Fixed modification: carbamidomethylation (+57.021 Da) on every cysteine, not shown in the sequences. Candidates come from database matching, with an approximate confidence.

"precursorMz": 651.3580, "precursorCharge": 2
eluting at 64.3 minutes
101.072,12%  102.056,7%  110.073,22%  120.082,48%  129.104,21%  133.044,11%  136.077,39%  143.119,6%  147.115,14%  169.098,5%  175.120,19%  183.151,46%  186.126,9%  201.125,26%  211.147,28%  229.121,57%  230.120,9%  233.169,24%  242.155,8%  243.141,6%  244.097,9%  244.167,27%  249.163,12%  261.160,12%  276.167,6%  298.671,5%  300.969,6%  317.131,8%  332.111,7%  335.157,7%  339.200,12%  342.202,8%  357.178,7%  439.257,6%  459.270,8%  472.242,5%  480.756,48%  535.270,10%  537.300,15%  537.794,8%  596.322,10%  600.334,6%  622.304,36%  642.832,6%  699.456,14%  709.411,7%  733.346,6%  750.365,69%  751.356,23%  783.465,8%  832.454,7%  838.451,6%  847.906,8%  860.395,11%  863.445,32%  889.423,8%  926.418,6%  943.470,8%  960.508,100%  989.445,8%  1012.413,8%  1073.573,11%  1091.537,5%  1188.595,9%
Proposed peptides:
  IDLPIQSSLCR - high
Mods: only the fixed ones; Monoisotopic mass: 1300.6809 Da; Mass error: +15.8 ppm; Intensity explained: 55%; Backbone bonds with an ion: 9 of 10; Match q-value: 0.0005; From protein: Heat shock 70 kDa protein 4L (HSPA4L, O95757); Position in protein: 580-590; Species: Homo sapiens; Residues whose order the peaks leave open: S8-L9
Explained peaks: imm. Q (101.072); imm. C(cam) (133.044); y1 (175.120); int LP-CO (183.151); a2 (201.125); int LP (211.147); b2 (229.121); y2 (335.157); b3 (342.202); b4 (439.257); y8-NH3++ (472.242); y8++ (480.756); y4 (535.270); y9++ (537.300); y5 (622.304); precursor-NH3++ (642.832); y6-NH3 (733.346); y6 (750.365); y7 (863.445); y8-NH3 (943.470); y8 (960.508); y9 (1073.573); y10 (1188.595)

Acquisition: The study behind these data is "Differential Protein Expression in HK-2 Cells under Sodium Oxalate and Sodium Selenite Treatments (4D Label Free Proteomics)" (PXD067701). This sample is of Homo sapiens origin. Conditions of this sample: strain: HK-2; material: cells. The protease used was trypsin. The spectra come from Q Exactive, and fragmentation was by HCD.